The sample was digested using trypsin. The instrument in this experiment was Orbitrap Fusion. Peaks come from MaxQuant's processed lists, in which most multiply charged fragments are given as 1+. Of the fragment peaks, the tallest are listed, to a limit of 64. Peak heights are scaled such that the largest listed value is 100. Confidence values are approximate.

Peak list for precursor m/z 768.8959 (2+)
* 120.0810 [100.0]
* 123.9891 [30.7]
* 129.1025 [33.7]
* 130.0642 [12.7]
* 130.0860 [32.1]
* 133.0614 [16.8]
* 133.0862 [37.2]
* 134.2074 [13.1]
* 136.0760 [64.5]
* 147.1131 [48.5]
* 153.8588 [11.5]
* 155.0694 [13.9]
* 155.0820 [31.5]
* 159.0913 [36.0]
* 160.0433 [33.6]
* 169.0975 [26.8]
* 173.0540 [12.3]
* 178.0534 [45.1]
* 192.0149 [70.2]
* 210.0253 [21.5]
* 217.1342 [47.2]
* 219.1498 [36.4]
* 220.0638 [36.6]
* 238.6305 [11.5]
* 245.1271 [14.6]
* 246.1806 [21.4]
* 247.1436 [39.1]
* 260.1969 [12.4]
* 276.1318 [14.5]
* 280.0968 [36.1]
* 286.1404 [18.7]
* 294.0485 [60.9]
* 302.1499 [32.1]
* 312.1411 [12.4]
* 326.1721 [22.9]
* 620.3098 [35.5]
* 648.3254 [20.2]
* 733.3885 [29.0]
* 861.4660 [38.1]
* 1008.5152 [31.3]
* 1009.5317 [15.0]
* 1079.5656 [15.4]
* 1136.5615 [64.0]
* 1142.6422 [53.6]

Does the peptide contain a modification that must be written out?
No, nothing to report.

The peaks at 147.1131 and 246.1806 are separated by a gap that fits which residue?
The observed gap, 99.0675, agrees with the residue mass of valine (V), 99.0684.

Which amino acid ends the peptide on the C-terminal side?
K, that is, lysine.

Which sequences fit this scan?
VGPFGAFQLGADMVK
Posterior probability: 0.99

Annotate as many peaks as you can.
  147.1131 y1+
  246.1806 y2+
  620.3098 y6+
  733.3885 y7+
  861.4660 y8+
  1008.5152 y9+
  1079.5656 y10+
  1136.5615 y11+
  130.0860 y1-NH3+
  129.1025 a2+
  276.1318 int. FGA
  302.1499 int. GPF
  120.0810 Imm-F

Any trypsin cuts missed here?
No missed cleavages.

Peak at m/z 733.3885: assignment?
At m/z 733.3885 the ion is y7+, which denotes the last 7 residues (LGADMVK), charge 1+.